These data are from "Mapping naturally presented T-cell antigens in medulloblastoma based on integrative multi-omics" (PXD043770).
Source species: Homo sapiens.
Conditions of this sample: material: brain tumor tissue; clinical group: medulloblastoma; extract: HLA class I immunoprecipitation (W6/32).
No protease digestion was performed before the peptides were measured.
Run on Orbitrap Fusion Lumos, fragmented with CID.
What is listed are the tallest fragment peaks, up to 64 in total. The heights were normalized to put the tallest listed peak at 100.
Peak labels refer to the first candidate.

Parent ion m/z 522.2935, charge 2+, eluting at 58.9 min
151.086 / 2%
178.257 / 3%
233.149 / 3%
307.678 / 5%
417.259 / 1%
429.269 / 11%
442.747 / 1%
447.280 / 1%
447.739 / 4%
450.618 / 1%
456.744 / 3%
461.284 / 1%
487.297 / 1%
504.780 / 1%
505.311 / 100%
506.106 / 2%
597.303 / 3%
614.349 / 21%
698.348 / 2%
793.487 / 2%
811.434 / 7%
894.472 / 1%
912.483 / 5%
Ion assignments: 233.15 [y2]; 447.28 [y4]; 793.49 [y7]; 597.30 [b5]; 698.35 [b6]; 811.43 [b7]; 912.48 [b8]; 456.74 [b8++]; 429.27 [y4-H2O]; 894.47 [b8-H2O]; 447.74 [b8-H2O++]
Possible identities: {"YSKAFTLTI": 0.99}
Elemental formula: C50H78N10O14; Mass error: +2.4 ppm; Share of listed intensity explained: 24%; Bonds covered: 5 of 8; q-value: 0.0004; Stretches of unproven order: Y1-S2, K3-F5